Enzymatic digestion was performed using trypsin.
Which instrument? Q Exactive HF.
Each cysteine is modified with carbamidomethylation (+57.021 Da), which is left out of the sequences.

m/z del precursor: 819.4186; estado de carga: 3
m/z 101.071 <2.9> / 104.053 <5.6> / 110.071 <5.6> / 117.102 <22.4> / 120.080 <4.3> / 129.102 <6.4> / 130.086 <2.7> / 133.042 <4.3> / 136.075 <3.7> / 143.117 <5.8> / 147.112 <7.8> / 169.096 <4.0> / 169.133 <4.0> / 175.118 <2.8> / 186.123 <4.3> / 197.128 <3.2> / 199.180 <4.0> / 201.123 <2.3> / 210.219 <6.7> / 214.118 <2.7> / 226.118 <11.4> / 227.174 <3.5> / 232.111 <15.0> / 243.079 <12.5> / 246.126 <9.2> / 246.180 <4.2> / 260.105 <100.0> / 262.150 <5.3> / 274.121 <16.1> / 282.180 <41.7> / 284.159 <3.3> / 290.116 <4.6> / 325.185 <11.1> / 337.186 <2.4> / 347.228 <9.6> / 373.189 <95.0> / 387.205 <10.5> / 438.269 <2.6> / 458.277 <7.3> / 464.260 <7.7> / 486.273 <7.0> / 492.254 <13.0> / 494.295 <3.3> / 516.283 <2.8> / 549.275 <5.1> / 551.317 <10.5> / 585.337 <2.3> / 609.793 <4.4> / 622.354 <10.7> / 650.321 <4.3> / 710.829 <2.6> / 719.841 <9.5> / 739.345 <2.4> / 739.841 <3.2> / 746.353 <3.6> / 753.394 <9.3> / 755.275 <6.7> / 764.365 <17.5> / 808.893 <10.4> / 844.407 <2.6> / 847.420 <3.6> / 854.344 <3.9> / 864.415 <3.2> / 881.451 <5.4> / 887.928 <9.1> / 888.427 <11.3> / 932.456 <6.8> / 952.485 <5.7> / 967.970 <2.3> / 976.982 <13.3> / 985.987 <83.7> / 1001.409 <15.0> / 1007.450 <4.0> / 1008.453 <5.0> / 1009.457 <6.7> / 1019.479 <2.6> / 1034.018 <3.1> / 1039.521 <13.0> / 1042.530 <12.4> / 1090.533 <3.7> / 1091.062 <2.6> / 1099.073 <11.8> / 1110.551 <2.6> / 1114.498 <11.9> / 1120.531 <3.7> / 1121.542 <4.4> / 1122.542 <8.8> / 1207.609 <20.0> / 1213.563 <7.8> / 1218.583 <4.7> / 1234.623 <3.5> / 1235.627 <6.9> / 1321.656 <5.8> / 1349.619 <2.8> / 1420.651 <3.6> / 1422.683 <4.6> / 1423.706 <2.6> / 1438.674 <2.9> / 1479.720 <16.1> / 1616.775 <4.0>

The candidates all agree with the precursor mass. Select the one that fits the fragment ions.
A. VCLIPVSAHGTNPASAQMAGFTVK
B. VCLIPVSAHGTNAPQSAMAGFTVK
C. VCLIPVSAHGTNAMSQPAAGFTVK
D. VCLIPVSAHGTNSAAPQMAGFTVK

Which one? A, VCLIPVSAHGTNPASAQMAGFTVK. Ion types: b and y; matched: 24 for A, 22 for B, 20 for C and 22 for D.

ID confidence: 99%
Matched peaks: 147.112 y1; 246.180 y2; 347.228 y3; 494.295 y4; 551.317 y5; 622.354 y6; 753.394 y7; 881.451 y8; 952.485 y9; 1039.521 y10; 1110.551 y11; 1207.609 y12; 1321.656 y13; 1479.720 y15; 1616.775 y16; 808.893 y16++; 844.407 y17++; 887.928 y18++; 985.987 y20++; 1042.530 y21++; 1099.073 y22++; 260.105 b2; 373.189 b3; 486.273 b4; 129.102 y1-H2O; 130.086 y1-NH3; 976.982 y20-H2O++; 1034.018 y21-NH3++; 232.111 a2; 458.277 a4; 169.096 internal PA; 169.133 internal PV-CO; 197.128 internal PV; 199.180 internal LI-CO; 201.123 internal TV; 227.174 internal LI; 246.126 internal CL-CO; 274.121 internal CL; 284.159 internal PVS; 387.205 internal CLI; 492.254 internal PVSAH; 549.275 internal PVSAHG; 101.071 Imm-Q; 104.053 Imm-M; 110.071 Imm-H; 120.080 Imm-F; 133.042 Imm-C(cam); 888.427 y18++ isotope
Probable co-eluting peptide: TGMILLCGEITSNAR, 2+, precursor 818.41. Ions: 175.118 y1; 290.116 b3; 516.283 b5; 847.420 y8; 1007.450 y9; 1120.531 y10